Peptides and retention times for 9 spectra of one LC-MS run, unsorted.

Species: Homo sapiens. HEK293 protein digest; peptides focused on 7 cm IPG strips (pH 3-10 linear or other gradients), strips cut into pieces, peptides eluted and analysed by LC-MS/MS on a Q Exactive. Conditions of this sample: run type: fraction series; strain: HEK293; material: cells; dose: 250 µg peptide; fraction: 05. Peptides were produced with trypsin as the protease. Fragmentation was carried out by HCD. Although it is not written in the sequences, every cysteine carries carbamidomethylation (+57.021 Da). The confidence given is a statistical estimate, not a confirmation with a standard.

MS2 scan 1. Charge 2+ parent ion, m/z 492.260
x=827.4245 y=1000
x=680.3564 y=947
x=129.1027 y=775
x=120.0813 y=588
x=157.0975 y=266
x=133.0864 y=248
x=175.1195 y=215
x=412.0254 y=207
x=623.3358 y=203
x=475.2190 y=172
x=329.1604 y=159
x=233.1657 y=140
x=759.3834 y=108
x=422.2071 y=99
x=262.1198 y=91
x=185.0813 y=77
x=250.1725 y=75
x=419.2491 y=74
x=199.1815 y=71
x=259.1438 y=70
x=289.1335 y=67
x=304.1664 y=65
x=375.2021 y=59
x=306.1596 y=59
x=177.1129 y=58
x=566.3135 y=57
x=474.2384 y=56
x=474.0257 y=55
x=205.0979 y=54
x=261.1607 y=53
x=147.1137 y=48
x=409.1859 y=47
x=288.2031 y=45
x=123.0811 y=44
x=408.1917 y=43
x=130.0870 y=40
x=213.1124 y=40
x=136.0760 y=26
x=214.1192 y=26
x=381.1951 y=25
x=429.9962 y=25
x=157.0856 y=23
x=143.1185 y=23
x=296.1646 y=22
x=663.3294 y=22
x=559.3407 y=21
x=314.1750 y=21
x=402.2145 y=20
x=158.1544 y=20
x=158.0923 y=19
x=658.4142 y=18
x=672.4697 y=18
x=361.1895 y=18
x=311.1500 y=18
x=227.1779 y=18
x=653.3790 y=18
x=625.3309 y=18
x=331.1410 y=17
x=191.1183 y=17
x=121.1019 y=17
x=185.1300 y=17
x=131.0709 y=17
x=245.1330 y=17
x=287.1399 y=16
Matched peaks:
  175.1195 y1 +R
  306.1596 y2 +M
  419.2491 y3 +L
  566.3135 y4 +F
  623.3358 y5 +G
  680.3564 y6 +G
  827.4245 y7 +F
  157.0975 b1 +(+43.01)-I
  304.1664 b2 +F
  361.1895 b3 +G
  158.0923 y1-NH3
  289.1335 y2-NH3
  402.2145 y3-NH3
  663.3294 y6-NH3
  129.1027 a1
  205.0979 internal FG
  233.1657 internal FL-CO
  245.1330 internal LM
  261.1607 internal FL
  262.1198 internal FGG
  375.2021 internal GGFL
  409.1859 internal FGGF
  120.0813 immonium F
Potential peptides:
1. (+43.01)-IFGGFLMR - 99%
Eluted at 194.1 min

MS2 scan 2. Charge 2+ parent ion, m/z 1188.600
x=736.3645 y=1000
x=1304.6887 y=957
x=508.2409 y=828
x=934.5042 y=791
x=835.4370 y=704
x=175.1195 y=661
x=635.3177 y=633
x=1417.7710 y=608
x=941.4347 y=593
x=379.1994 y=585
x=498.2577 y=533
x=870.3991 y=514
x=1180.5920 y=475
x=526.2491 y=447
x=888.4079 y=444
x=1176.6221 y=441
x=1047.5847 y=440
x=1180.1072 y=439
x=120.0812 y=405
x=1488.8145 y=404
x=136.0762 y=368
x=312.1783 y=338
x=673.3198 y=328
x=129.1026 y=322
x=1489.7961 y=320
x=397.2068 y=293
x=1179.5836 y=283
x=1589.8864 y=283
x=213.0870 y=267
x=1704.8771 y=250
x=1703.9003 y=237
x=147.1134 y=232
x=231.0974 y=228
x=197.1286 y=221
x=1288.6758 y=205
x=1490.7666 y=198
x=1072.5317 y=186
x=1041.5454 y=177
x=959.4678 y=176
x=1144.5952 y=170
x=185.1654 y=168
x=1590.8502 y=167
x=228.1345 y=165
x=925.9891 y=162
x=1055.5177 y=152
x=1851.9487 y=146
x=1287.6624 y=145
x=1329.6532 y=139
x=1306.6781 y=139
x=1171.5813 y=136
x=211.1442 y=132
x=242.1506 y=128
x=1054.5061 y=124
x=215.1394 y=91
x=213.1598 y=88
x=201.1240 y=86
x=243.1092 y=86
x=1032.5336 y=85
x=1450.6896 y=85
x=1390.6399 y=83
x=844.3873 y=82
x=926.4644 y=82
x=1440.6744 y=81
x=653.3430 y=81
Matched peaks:
  175.1195 y1 +R
  312.1783 y2 +H
  498.2577 y3 +W
  635.3177 y4 +H
  736.3645 y5 +T
  835.4370 y6 +V
  934.5042 y7 +V
  1047.5847 y8 +I
  1176.6221 y9 +E
  1304.6887 y10 +Q
  1417.7710 y11 +I
  1488.8145 y12 +A
  1703.9003 y14 +NT
  925.9891 y15^2 +F
  397.2068 b4
  526.2491 b5 +E
  673.3198 b6 +F
  888.4079 b8 +NT
  1072.5317 b10 +AI
  1287.6624 y10-NH3
  379.1994 b4-H2O
  508.2409 b5-H2O
  870.3991 b8-H2O
  941.4347 b9-H2O
  1180.1072 parent-NH3^2
  185.1654 internal IV-CO
  197.1286 internal LT-H2O
  201.1240 internal VT
  213.0870 internal TE-H2O
  213.1598 internal IV
  215.1394 internal LT
  231.0974 internal TE
  242.1506 internal IQ
  120.0812 immonium F
  1288.6758 y10-NH3 M+1
Potential peptides:
1. (-17.03)-QALTEFNTAIQEIVVTHWHR - 90%
Eluted at 192.9 min

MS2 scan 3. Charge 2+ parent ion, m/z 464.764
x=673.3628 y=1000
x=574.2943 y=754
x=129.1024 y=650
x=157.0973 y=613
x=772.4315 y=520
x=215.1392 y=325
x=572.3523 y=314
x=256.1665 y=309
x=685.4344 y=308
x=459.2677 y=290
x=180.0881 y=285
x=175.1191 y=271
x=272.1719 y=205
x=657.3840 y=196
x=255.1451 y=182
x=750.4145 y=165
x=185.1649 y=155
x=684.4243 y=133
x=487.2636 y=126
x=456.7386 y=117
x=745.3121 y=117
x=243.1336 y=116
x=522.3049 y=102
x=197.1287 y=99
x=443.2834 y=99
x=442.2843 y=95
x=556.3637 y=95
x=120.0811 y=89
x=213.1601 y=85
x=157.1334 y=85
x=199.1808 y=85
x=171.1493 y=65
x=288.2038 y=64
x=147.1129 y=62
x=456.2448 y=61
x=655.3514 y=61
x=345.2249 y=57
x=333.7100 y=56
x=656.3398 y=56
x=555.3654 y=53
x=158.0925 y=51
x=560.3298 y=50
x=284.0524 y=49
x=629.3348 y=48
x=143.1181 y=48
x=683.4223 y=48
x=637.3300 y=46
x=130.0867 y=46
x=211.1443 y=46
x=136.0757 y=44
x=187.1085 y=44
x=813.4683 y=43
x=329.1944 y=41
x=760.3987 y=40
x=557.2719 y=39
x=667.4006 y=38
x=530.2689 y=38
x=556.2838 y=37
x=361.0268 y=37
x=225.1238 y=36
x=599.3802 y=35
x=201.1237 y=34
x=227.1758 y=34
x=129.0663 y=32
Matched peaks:
  175.1191 y1 +R
  272.1719 y2 +P
  487.2636 y4 +NT
  574.2943 y5 +S
  673.3628 y6 +V
  772.4315 y7 +V
  157.0973 b1 +(+43.01)-I
  256.1665 b2 +V
  158.0925 y1-NH3
  255.1451 y2-NH3
  556.2838 y5-H2O
  557.2719 y5-NH3
  655.3514 y6-H2O
  656.3398 y6-NH3
  129.1024 a1
  187.1085 internal VS
Potential peptides:
1. (+43.01)-IVVSNTPR - 99%
Eluted at 65.7 min

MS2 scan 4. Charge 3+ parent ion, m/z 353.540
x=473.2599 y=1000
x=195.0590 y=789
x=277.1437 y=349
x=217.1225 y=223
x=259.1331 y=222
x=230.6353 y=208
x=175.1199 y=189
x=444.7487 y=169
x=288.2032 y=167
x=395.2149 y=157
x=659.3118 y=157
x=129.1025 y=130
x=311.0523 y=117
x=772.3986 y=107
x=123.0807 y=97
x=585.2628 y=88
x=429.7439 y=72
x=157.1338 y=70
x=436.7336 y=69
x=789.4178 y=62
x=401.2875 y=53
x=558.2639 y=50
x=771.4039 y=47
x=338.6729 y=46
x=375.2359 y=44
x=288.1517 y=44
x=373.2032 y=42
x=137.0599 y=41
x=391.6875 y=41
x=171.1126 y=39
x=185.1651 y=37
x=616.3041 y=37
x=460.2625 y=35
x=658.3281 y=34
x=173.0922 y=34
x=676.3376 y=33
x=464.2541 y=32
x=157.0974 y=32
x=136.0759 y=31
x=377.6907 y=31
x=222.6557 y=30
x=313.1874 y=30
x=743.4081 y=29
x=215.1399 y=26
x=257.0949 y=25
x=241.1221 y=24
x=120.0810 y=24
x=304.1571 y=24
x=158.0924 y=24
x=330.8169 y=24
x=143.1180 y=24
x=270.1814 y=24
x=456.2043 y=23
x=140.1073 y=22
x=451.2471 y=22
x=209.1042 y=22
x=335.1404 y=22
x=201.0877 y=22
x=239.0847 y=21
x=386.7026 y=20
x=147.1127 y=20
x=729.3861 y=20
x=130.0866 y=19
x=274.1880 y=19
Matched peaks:
  175.1199 y1 +R
  460.2625 y3 +RE
  230.6353 y3^2
  288.1517 y4^2 +N(+0.98)
  676.3376 y5 +T
  338.6729 y5^2
  789.4178 y6 +I
  395.2149 y6^2
  444.7487 y7^2 +V
  473.2599 y8^2 +G
  171.1126 b2 +IG
  270.1814 b3 +V
  158.0924 y1-NH3
  558.2639 y4-NH3
  658.3281 y5-H2O
  659.3118 y5-NH3
  771.4039 y6-H2O
  772.3986 y6-NH3
  386.7026 y6-NH3^2
  464.2541 y8-H2O^2
  143.1180 a2
  129.1025 internal GV-CO
  157.0974 internal GV
  215.1399 internal IT
Potential peptides:
1. IGVITN(+0.98)RER - 90%
Eluted at 36.0 min

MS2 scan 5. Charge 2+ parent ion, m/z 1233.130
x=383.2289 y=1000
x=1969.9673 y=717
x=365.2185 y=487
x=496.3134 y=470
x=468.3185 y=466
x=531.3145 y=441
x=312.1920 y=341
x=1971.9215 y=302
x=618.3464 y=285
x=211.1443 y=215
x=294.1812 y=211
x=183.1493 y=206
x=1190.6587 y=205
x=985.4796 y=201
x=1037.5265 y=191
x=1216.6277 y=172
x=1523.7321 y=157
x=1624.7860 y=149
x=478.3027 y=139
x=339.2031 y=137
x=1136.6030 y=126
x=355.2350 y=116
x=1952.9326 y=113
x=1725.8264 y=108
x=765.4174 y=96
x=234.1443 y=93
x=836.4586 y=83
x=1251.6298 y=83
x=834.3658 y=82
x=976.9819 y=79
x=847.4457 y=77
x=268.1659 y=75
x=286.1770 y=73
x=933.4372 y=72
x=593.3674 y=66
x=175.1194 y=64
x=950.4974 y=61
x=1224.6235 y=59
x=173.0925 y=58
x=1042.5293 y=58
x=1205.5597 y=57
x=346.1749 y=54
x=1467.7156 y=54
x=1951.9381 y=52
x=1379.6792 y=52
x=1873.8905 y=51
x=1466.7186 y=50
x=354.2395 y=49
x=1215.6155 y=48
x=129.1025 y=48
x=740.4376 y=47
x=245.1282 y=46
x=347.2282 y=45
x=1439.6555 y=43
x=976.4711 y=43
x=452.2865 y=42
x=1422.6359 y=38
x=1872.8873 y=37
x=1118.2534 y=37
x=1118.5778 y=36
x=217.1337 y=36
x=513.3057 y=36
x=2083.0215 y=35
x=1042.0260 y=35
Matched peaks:
  234.1443 y2 +SK
  347.2282 y3 +I
  531.3145 y5 +PS
  618.3464 y6 +S
  765.4174 y7 +F
  836.4586 y8 +A
  950.4974 y9 +N
  1037.5265 y10 +S
  1136.6030 y11 +V
  1251.6298 y12 +D
  1379.6792 y13 +Q
  1466.7186 y14 +S
  1523.7321 y15 +G
  1624.7860 y16 +T
  1725.8264 y17 +T
  1872.8873 y18 +F
  1969.9673 y19 +P
  985.4796 y19^2
  2083.0215 y20 +L
  1042.0260 y20^2
  211.1443 b2 +PL
  312.1920 b3 +T
  383.2289 b4 +A
  496.3134 b5 +L
  593.3674 b6 +P
  740.4376 b7 +F
  129.1025 y1-H2O
  513.3057 y5-H2O
  1118.5778 y11-H2O
  1951.9381 y19-H2O
  1952.9326 y19-NH3
  976.4711 y19-H2O^2
  976.9819 y19-NH3^2
  294.1812 b3-H2O
  365.2185 b4-H2O
  478.3027 b5-H2O
  183.1493 a2
  355.2350 a4
  468.3185 a5
  1224.6235 parent-NH3^2
  173.0925 internal TA
  217.1337 internal PF-CO
  245.1282 internal PF
  268.1659 internal LTA-H2O
  286.1770 internal LTA
  346.1749 internal PFT
  1042.5293 y20^2 M+1
  1467.7156 y14 M+1
  1873.8905 y18 M+1
Potential peptides:
1. PLTALPFTTGSQDVSNAFSPSISK - 99%
Eluted at 152.6 min

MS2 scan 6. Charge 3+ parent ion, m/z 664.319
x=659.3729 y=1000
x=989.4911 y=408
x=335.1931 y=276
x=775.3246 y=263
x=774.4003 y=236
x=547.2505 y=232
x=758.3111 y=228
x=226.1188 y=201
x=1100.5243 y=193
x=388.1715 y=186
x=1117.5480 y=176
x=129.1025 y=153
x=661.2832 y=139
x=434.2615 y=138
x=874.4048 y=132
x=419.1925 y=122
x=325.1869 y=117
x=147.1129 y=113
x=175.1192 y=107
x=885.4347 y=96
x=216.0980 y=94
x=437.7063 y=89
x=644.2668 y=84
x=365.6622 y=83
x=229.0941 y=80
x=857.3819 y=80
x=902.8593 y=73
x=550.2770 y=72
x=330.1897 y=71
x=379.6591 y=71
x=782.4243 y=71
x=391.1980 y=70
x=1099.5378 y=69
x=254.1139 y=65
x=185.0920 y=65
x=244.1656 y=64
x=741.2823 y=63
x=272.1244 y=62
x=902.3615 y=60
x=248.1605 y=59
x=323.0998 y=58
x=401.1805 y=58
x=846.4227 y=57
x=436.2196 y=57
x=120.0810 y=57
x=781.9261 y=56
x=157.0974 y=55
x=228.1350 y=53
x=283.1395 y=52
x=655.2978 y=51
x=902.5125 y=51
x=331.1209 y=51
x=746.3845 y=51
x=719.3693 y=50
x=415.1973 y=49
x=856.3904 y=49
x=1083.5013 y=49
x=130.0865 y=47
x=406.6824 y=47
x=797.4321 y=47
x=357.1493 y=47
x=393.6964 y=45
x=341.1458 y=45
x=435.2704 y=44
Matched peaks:
  147.1129 y1 +K
  248.1605 y2 +T
  335.1931 y3 +S
  434.2615 y4 +V
  659.3729 y6 +PQ
  330.1897 y6^2
  774.4003 y7 +D
  989.4911 y9 +SQ
  1117.5480 y10 +Q
  185.0920 b2 +PS
  272.1244 b3 +S
  419.1925 b4 +F
  547.2505 b5 +Q
  874.4048 b8 +NNV
  129.1025 y1-H2O
  130.0865 y1-NH3
  885.4347 y8-NH3
  1099.5378 y10-H2O
  1100.5243 y10-NH3
  550.2770 y10-H2O^2
  254.1139 b3-H2O
  401.1805 b4-H2O
  644.2668 b6-NH3
  758.3111 b7-NH3
  856.3904 b8-H2O
  857.3819 b8-NH3
  157.0974 a2
  391.1980 a4
  216.0980 internal QS
  226.1188 internal PQ
  228.1350 internal VQ
  229.0941 internal NN
  325.1869 internal PQV
  341.1458 internal QDP
  357.1493 internal QNN
  120.0810 immonium F
Potential peptides:
1. PSSFQNNVQSQDPQVSTK - 99%
Eluted at 51.8 min

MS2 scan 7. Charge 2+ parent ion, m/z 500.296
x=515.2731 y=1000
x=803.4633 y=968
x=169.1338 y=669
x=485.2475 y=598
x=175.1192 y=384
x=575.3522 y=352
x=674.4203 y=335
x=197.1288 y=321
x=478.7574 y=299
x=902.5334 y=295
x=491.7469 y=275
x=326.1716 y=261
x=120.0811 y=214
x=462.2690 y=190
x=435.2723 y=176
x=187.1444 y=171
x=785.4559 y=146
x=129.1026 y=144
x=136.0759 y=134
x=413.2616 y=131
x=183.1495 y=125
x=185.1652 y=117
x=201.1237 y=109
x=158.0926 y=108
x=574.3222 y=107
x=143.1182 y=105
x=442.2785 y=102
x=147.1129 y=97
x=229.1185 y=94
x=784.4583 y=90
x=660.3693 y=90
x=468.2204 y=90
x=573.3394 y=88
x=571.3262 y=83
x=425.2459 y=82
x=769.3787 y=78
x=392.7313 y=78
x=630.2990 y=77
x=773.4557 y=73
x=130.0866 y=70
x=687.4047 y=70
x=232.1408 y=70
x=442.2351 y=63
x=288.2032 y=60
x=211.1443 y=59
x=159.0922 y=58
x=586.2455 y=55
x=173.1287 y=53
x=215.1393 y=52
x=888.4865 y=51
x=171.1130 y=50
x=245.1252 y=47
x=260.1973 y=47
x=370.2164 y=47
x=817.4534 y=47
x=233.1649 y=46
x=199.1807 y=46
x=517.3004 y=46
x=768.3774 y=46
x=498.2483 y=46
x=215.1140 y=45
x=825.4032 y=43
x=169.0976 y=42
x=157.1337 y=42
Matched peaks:
  175.1192 y1 +R
  462.2690 y4 +SLS
  575.3522 y5 +I
  674.4203 y6 +V
  803.4633 y7 +E
  902.5334 y8 +V
  197.1288 b2 +PV
  326.1716 b3 +E
  158.0926 y1-NH3
  245.1252 y2-NH3
  785.4559 y7-H2O
  169.1338 a2
  173.1287 internal IS-CO
  201.1237 internal IS
  229.1185 internal VE
Potential peptides:
1. PVEVISLSR - 99%
Eluted at 72.4 min

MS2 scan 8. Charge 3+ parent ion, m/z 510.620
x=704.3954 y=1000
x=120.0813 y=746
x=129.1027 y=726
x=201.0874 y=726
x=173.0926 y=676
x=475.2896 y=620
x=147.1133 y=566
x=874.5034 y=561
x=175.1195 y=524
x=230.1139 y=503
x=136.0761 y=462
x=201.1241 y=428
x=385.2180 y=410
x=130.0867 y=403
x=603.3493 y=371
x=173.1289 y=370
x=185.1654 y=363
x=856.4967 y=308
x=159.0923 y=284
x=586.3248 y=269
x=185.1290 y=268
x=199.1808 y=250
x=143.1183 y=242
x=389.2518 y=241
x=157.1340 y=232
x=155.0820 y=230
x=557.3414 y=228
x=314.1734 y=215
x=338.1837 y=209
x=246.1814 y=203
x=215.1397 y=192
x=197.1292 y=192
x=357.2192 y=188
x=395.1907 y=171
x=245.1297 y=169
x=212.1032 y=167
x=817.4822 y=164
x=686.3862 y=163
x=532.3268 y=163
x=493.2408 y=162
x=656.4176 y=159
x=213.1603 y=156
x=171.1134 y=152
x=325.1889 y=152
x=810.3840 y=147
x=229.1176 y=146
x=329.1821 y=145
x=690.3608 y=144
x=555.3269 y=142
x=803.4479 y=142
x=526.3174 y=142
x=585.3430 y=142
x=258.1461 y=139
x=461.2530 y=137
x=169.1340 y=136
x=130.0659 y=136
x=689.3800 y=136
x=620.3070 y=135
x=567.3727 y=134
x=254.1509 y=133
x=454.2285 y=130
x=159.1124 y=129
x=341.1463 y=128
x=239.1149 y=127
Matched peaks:
  147.1133 y1 +K
  246.1814 y2 +V
  475.2896 y4 +TQ
  603.3493 y5 +Q
  704.3954 y6 +T
  817.4822 y7 +L
  874.5034 y8 +G
  201.0874 b2 +AE
  314.1734 b3 +L
  129.1027 y1-H2O
  130.0867 y1-NH3
  357.2192 y3-NH3
  585.3430 y5-H2O
  586.3248 y5-NH3
  686.3862 y6-H2O
  856.4967 y8-H2O
  173.0926 a2
  212.1032 internal AAS-H2O
  230.1139 internal AAS
  258.1461 internal SLG
  329.1821 internal TQV
Potential peptides:
1. AELAASLGLTQTQVK - 99%
Eluted at 97.1 min

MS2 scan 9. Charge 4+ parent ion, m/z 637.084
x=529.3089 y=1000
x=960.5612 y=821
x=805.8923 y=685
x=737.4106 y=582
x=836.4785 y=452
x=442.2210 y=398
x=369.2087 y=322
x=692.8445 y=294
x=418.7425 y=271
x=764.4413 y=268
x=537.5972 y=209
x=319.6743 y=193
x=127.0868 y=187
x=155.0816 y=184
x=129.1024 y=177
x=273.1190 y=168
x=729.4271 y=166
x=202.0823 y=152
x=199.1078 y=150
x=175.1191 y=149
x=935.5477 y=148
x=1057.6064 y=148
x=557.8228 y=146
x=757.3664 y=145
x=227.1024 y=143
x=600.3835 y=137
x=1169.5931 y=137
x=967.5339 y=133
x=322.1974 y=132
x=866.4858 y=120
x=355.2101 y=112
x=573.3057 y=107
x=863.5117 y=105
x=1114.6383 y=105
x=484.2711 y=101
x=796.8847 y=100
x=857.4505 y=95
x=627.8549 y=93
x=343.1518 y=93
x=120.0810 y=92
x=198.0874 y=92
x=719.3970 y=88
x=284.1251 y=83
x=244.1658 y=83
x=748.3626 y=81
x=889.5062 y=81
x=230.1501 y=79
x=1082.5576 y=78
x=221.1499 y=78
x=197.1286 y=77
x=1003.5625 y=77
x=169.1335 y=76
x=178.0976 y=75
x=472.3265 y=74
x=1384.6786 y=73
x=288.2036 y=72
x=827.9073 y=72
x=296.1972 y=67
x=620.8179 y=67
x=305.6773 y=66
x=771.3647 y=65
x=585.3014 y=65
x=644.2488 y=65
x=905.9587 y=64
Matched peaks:
  175.1191 y1 +R
  288.2036 y2 +L
  472.3265 y4 +AI
  600.3835 y5 +Q
  729.4271 y6 +E
  866.4858 y7 +H
  967.5339 y8 +T
  484.2711 y8^2
  1082.5576 y9 +D
  1169.5931 y10 +S
  585.3014 y10^2
  620.8179 y11^2 +A
  1384.6786 y13 +GS
  692.8445 y13^2
  757.3664 y14^2 +E
  805.8923 y15^2 +P
  537.5972 y15^3
  418.7425 b7^2
  935.5477 b8 +V
  748.3626 y14-H2O^2
  796.8847 y15-H2O^2
  719.3970 b6-H2O
  169.1335 internal VP-CO
  197.1286 internal VP
  199.1078 internal PE-CO
  227.1024 internal PE
  284.1251 internal PEG
  296.1972 internal VPV
Potential peptides:
1. (+42.01)-YHVPVVVVPEGSASDTHEQAILR - 99%
Eluted at 74.5 min